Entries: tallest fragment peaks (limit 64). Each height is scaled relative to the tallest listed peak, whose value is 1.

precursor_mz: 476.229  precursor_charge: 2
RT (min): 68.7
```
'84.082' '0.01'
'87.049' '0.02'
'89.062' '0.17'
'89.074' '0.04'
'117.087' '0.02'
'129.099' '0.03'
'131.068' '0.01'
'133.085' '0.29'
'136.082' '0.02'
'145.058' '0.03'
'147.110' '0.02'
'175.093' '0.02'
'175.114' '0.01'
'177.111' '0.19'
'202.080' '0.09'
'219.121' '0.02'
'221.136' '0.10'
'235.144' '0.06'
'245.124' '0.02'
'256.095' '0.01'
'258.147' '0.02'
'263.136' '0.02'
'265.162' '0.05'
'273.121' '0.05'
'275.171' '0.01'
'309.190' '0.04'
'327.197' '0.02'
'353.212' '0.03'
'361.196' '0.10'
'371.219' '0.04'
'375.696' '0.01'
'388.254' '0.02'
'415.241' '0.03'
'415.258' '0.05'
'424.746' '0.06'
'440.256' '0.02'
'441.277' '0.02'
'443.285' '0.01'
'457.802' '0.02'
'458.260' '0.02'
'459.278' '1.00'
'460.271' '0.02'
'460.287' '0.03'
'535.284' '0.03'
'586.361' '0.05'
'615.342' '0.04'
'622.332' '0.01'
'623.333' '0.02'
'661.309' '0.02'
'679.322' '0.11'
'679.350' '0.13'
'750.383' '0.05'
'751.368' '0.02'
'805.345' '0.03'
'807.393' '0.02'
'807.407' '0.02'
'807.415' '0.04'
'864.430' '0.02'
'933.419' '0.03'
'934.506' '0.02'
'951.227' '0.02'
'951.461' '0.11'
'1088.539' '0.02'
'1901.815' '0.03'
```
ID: SGGAGSM[Oxidation]LQK
Probability: 90%
PTMs: oxidation on M7
Formula: C37H66N12O15S
Intensity explained: 18%
Bond coverage: 9 of 9
From protein: Hop family outer membrane protein HopG (hopG, A0AAE7AN09)
Residues: 246-255
Identified fragments: 84.082 imm(K-17); 145.058 b2; 202.080 b3; 245.124 a4; 258.147 y2-17; 273.121 b4; 275.171 y2; 375.696 y7(2+); 388.254 y3; 535.284 y4; 622.332 y5; 679.350 y6; 750.383 y7; 805.345 b9; 807.407 y8; 864.430 y9; 951.461 prec

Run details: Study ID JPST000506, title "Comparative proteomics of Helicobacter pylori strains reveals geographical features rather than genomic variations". Conditions of this sample: organism: Helicobacter pylori. Digestion of the proteins employed trypsin.